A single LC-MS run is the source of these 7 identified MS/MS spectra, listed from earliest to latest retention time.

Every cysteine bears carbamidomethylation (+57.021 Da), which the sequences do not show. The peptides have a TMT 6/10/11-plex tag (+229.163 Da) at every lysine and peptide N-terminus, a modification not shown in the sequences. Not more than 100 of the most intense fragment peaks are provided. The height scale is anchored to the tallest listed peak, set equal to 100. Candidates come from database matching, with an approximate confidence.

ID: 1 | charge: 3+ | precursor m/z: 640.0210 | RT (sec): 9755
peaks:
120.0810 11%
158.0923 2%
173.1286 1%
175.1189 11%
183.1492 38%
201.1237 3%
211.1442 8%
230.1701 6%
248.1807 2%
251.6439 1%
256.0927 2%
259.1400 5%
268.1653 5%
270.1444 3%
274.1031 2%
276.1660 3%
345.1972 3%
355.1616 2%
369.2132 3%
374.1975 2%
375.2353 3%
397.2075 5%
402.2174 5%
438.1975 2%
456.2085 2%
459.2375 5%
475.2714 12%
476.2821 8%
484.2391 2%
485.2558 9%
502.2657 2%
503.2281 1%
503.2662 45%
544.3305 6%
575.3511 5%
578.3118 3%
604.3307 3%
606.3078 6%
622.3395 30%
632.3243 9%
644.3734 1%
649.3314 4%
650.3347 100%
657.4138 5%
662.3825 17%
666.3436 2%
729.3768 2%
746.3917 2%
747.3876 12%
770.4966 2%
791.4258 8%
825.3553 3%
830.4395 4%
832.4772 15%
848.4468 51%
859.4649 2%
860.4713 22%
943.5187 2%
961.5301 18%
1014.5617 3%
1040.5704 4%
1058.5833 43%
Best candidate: DGTFPLPIGESVTVTR
Confidence: firm, 99%
Could also be: none
Elemental formula: C83[13C]4H141N20[15N]O27
Cleavages seen: 15 of 15
Measured neutral mass: 1917.041 Da
What each peak is: 175.1189 -> y1; 276.1660 -> y2; 375.2353 -> y3; 476.2821 -> y4; 575.3511 -> y5; 662.3825 -> y6; 791.4258 -> y7; 848.4468 -> y8; 961.5301 -> y9; 1058.5833 -> y10; 345.1972 -> b1; 402.2174 -> b2; 503.2662 -> b3; 650.3347 -> b4; 747.3876 -> b5; 860.4713 -> b6; 158.0923 -> y1-NH3; 259.1400 -> y2-NH3; 644.3734 -> y6-H2O; 830.4395 -> y8-H2O; 943.5187 -> y9-H2O; 1040.5704 -> y10-H2O; 485.2558 -> b3-H2O; 632.3243 -> b4-H2O; 729.3768 -> b5-H2O; 475.2714 -> a3; 622.3395 -> a4; 832.4772 -> a6; 173.1286 -> int. VT-CO; 183.1492 -> int. PL-CO; 201.1237 -> int. VT; 211.1442 -> int. PL; 256.0927 -> int. GES-H2O; 268.1653 -> int. PIG; 274.1031 -> int. GES; 397.2075 -> int. PIGE; 484.2391 -> int. PIGES; 120.0810 -> imm(F); 230.1701 -> whole tag

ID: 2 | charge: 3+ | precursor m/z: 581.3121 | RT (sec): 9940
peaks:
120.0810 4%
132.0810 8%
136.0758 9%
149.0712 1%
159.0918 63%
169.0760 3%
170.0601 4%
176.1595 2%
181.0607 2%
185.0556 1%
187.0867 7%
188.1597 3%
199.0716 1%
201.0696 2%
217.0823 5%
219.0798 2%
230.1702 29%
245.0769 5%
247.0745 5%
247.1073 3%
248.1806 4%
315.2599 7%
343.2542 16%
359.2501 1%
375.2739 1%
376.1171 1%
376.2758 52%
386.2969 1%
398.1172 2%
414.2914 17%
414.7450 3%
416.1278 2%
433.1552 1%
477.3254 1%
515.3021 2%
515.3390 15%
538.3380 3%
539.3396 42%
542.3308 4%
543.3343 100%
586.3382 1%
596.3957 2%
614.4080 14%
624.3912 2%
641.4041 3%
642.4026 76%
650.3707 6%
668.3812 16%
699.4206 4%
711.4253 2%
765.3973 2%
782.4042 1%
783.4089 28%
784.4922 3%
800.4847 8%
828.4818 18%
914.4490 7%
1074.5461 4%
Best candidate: LAEVWMDEYK
Confidence: firm, 99%
Could also be: none
Elemental formula: C75[13C]8H126N14[15N]2O22S
Cleavages seen: 9 of 9
Measured neutral mass: 1740.914 Da
What each peak is: 376.2758 -> y1; 539.3396 -> y2; 668.3812 -> y3; 783.4089 -> y4; 914.4490 -> y5; 343.2542 -> b1; 414.2914 -> b2; 543.3343 -> b3; 642.4026 -> b4; 828.4818 -> b5; 1074.5461 -> b7; 359.2501 -> y1-NH3; 650.3707 -> y3-H2O; 765.3973 -> y4-H2O; 624.3912 -> b4-H2O; 315.2599 -> a1; 386.2969 -> a2; 515.3390 -> a3; 614.4080 -> a4; 800.4847 -> a5; 217.0823 -> int. DE-CO; 219.0798 -> int. MD-CO; 245.0769 -> int. DE; 247.0745 -> int. MD; 376.1171 -> int. MDE; 433.1552 -> int. WMD; 136.0758 -> imm(Y); 159.0918 -> imm(W); 230.1702 -> whole tag

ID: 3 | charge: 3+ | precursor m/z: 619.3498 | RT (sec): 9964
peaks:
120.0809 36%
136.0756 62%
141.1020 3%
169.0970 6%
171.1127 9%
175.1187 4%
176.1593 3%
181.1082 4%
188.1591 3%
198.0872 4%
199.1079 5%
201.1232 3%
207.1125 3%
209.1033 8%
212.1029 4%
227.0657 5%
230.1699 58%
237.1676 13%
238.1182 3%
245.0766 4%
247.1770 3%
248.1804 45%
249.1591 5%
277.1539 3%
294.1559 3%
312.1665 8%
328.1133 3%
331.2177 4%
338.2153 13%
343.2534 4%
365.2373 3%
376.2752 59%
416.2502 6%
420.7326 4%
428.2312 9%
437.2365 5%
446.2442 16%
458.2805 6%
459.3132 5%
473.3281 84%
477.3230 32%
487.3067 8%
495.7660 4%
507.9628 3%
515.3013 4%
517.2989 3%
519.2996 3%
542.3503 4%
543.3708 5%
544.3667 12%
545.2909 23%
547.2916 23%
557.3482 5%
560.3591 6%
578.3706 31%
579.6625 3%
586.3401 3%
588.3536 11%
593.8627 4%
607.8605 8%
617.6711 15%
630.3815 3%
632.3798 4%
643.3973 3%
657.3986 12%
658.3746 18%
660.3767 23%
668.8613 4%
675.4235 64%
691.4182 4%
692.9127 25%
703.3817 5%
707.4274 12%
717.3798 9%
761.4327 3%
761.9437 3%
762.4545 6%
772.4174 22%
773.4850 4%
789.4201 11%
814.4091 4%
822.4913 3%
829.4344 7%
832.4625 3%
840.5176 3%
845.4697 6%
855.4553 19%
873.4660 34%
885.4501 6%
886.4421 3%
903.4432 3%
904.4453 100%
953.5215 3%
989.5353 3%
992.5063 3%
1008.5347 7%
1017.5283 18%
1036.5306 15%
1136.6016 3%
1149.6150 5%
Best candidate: WELNTYLYAPK
Confidence: firm, 99%
Could also be: none
Elemental formula: C84[13C]8H136N16[15N]2O22
Cleavages seen: 10 of 10
Measured neutral mass: 1855.028 Da
What each peak is: 376.2752 -> y1; 473.3281 -> y2; 237.1676 -> y2 2+; 544.3667 -> y3; 707.4274 -> y4; 416.2502 -> b1; 545.2909 -> b2; 658.3746 -> b3; 772.4174 -> b4; 873.4660 -> b5; 1036.5306 -> b6; 1149.6150 -> b7; 855.4553 -> b5-H2O; 517.2989 -> a2; 630.3815 -> a3; 845.4697 -> a5; 1008.5347 -> a6; 136.0756 -> imm(Y); 230.1699 -> whole tag

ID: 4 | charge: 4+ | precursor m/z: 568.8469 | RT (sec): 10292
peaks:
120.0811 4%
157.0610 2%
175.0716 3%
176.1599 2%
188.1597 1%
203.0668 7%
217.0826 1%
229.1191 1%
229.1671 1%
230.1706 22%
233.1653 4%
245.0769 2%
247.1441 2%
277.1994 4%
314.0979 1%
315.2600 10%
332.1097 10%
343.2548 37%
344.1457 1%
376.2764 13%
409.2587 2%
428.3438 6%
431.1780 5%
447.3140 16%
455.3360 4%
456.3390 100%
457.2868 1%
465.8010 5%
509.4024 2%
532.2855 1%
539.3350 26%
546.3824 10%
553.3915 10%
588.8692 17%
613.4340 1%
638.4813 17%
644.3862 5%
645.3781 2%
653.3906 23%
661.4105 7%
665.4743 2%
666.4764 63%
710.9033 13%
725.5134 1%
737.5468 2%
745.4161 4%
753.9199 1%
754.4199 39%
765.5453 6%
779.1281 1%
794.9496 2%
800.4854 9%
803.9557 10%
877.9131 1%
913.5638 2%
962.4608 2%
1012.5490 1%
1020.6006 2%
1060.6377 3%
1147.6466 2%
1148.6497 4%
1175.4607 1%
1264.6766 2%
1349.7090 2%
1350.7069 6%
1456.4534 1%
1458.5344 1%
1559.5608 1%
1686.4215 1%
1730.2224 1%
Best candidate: LLPLVSDEVFIRDVAK
Confidence: firm, 99%
Could also be: none
Elemental formula: C100[13C]8H180N22[15N]2O28
Cleavages seen: 15 of 15
Measured neutral mass: 2271.358 Da
What each peak is: 376.2764 -> y1; 447.3140 -> y2; 546.3824 -> y3; 661.4105 -> y4; 409.2587 -> y5 2+; 465.8010 -> y6 2+; 539.3350 -> y7 2+; 588.8692 -> y8 2+; 653.3906 -> y9 2+; 710.9033 -> y10 2+; 754.4199 -> y11 2+; 803.9557 -> y12 2+; 343.2548 -> b1; 456.3390 -> b2; 553.3915 -> b3; 666.4764 -> b4; 765.5453 -> b5; 644.3862 -> y4-NH3; 800.4854 -> y5-NH3; 913.5638 -> y6-NH3; 457.2868 -> y6-NH3 2+; 1060.6377 -> y7-NH3; 745.4161 -> y11-H2O 2+; 794.9496 -> y12-H2O 2+; 315.2600 -> a1; 428.3438 -> a2; 638.4813 -> a4; 737.5468 -> a5; 175.0716 -> int. SD-CO; 203.0668 -> int. SD; 217.0826 -> int. DE-CO; 229.1191 -> int. EV; 245.0769 -> int. DE; 247.1441 -> int. VF; 314.0979 -> int. SDE-H2O; 332.1097 -> int. SDE; 344.1457 -> int. DEV; 431.1780 -> int. VSDE; 532.2855 -> int. FIRD; 120.0811 -> imm(F); 230.1706 -> whole tag

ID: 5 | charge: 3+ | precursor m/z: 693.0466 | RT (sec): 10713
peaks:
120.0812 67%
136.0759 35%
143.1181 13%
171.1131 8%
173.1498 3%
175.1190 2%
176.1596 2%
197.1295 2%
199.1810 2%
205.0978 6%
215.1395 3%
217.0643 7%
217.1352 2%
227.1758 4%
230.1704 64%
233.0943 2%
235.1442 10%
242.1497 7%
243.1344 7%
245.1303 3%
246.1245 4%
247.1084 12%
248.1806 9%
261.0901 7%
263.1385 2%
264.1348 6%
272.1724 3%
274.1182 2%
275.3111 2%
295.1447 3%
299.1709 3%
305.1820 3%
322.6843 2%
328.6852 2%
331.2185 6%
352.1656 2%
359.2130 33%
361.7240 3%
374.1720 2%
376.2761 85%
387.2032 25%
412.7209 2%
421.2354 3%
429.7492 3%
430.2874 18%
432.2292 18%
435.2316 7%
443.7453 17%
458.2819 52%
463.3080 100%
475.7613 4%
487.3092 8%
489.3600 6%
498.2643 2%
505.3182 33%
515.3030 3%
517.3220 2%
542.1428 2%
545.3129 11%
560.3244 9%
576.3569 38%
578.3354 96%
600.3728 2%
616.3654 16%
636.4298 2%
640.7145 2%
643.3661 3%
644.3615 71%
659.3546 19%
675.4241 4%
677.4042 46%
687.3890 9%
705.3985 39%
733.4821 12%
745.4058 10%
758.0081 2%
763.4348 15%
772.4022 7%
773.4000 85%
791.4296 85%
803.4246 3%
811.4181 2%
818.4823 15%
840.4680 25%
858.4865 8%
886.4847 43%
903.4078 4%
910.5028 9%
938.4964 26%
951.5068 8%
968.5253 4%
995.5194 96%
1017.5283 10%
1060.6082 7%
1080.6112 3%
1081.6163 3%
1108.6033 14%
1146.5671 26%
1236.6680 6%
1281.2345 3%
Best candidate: SDLNNLMELLEAEK
Confidence: firm, 99%
Could also be: none
Elemental formula: C84[13C]8H155N19[15N]2O30S
Cleavages seen: 12 of 13
Measured neutral mass: 2076.118 Da
What each peak is: 376.2761 -> y1; 505.3182 -> y2; 576.3569 -> y3; 705.3985 -> y4; 818.4823 -> y5; 1060.6082 -> y7; 432.2292 -> b2; 545.3129 -> b3; 659.3546 -> b4; 773.4000 -> b5; 886.4847 -> b6; 1017.5283 -> b7; 1146.5671 -> b8; 487.3092 -> y2-H2O; 687.3890 -> y4-H2O; 644.3615 -> y9-NH3 2+; 517.3220 -> a3; 745.4058 -> a5; 858.4865 -> a6; 374.1720 -> int. LME; 230.1704 -> whole tag
Probably mixed in: EVWFFGLQYVDSK (3+), giving 458.2819 -> b2; 463.3080 -> y2; 578.3354 -> y3; 677.4042 -> y4; 791.4296 -> b4; 840.4680 -> y5; 938.4964 -> b5; 968.5253 -> y6; 995.5194 -> b6; 1081.6163 -> y7; 1108.6033 -> b7; 1236.6680 -> b8

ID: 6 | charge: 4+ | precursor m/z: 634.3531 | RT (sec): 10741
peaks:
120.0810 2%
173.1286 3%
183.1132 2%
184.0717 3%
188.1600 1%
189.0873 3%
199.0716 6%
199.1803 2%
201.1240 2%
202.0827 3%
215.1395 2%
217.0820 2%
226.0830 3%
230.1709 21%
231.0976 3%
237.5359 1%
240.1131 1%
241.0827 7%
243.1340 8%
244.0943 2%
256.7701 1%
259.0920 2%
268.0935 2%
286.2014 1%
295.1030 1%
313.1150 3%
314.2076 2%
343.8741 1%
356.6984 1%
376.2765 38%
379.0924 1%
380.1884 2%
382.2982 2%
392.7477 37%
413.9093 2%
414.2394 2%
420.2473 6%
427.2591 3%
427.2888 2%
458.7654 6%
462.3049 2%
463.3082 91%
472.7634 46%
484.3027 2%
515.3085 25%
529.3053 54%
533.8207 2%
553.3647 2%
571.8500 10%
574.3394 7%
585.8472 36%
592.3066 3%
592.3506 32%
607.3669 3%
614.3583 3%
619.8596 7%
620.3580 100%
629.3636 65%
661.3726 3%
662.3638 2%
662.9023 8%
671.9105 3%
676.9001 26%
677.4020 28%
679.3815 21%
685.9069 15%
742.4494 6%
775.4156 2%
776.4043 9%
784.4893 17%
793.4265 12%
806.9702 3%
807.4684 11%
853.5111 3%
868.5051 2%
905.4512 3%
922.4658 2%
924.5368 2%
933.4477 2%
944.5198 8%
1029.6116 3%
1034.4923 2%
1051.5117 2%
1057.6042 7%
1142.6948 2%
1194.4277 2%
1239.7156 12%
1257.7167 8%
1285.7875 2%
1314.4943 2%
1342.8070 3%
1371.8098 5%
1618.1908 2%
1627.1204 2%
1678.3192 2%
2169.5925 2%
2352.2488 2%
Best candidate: RAIVDCIISIIEENSESK
Confidence: firm, 99%
Could also be: none
Elemental formula: C103[13C]8H190N26[15N]2O36S
Cleavages seen: 13 of 17
Measured neutral mass: 2533.383 Da
What each peak is: 376.2765 -> y1; 463.3082 -> y2; 592.3506 -> y3; 679.3815 -> y4; 793.4265 -> y5; 922.4658 -> y6; 1051.5117 -> y7; 784.4893 -> b5; 392.7477 -> b5 2+; 944.5198 -> b6; 472.7634 -> b6 2+; 1057.6042 -> b7; 529.3053 -> b7 2+; 585.8472 -> b8 2+; 1257.7167 -> b9; 629.3636 -> b9 2+; 685.9069 -> b10 2+; 742.4494 -> b11 2+; 806.9702 -> b12 2+; 574.3394 -> y3-H2O; 661.3726 -> y4-H2O; 775.4156 -> y5-H2O; 776.4043 -> y5-NH3; 1034.4923 -> y7-NH3; 553.3647 -> b3-NH3; 1239.7156 -> b9-H2O; 620.3580 -> b9-H2O 2+; 676.9001 -> b10-H2O 2+; 1029.6116 -> a7; 173.1286 -> int. IS-CO; 183.1132 -> int. IS-H2O; 184.0717 -> int. NS-H2O; 189.0873 -> int. SE-CO; 199.0716 -> int. SE-H2O; 201.1240 -> int. IS; 202.0827 -> int. NS; 215.1395 -> int. IE-CO; 217.0820 -> int. SE; 226.0830 -> int. EN-H2O; 231.0976 -> int. EE-CO; 241.0827 -> int. EE-H2O; 243.1340 -> int. IE; 244.0943 -> int. EN; 259.0920 -> int. EE; 314.2076 -> int. IIS; 427.2888 -> int. IISI; 230.1709 -> whole tag; 677.4020 -> b10-H2O 2+ 13C

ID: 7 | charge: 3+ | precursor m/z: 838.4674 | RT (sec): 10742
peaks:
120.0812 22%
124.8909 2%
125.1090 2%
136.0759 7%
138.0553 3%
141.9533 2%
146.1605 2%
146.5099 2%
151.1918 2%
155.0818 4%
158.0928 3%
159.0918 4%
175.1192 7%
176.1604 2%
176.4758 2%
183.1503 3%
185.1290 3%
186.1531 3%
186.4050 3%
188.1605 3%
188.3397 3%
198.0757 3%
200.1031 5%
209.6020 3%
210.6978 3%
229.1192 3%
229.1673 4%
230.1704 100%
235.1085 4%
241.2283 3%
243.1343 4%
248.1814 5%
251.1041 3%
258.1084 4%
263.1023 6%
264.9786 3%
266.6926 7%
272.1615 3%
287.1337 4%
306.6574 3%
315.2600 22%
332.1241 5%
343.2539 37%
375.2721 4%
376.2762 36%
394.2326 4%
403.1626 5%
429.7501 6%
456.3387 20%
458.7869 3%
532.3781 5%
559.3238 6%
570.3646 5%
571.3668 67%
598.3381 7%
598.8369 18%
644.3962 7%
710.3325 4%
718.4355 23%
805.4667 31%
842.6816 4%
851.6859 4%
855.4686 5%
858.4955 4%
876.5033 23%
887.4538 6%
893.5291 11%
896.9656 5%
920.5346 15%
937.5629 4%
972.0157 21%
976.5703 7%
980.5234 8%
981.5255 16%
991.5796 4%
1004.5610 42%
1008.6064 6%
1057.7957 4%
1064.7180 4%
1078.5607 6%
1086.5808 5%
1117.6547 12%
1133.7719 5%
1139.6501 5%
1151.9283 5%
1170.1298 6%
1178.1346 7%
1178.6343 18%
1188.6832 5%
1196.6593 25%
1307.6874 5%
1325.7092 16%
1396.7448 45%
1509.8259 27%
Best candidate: LIDFSAQIAEGMAYIERK
Confidence: firm, 99%
Could also be: none
Elemental formula: C108[13C]8H187N25[15N]2O32S
Cleavages seen: 15 of 17
Measured neutral mass: 2512.380 Da
What each peak is: 376.2762 -> y1; 532.3781 -> y2; 266.6926 -> y2 2+; 937.5629 -> y5; 1008.6064 -> y6; 1139.6501 -> y7; 1196.6593 -> y8; 598.8369 -> y8 2+; 1325.7092 -> y9; 1396.7448 -> y10; 1509.8259 -> y11; 972.0157 -> y15 2+; 343.2539 -> b1; 456.3387 -> b2; 571.3668 -> b3; 718.4355 -> b4; 805.4667 -> b5; 876.5033 -> b6; 1004.5610 -> b7; 1117.6547 -> b8; 1188.6832 -> b9; 644.3962 -> y3-NH3; 920.5346 -> y5-NH3; 991.5796 -> y6-NH3; 1307.6874 -> y9-H2O; 858.4955 -> b6-H2O; 315.2600 -> a1; 976.5703 -> a7; 185.1290 -> int. IA; 200.1031 -> int. AQ; 229.1192 -> int. ID; 235.1085 -> int. FS; 243.1343 -> int. IE; 258.1084 -> int. AEG; 263.1023 -> int. DF; 287.1337 -> int. SAQ; 120.0812 -> imm(F); 136.0759 -> imm(Y); 230.1704 -> whole tag

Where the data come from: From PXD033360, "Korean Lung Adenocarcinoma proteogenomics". The biological source of the sample is Homo sapiens. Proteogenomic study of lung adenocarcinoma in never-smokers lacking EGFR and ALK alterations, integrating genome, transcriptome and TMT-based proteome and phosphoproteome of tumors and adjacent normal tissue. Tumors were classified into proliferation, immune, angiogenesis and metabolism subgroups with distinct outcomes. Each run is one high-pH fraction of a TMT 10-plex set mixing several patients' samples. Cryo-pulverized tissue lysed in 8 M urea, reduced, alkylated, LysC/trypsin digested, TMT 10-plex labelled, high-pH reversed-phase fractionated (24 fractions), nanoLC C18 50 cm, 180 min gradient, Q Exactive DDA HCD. The digest was prepared with trypsin. The fragmentation method was HCD, and the measurements were made on Q Exactive.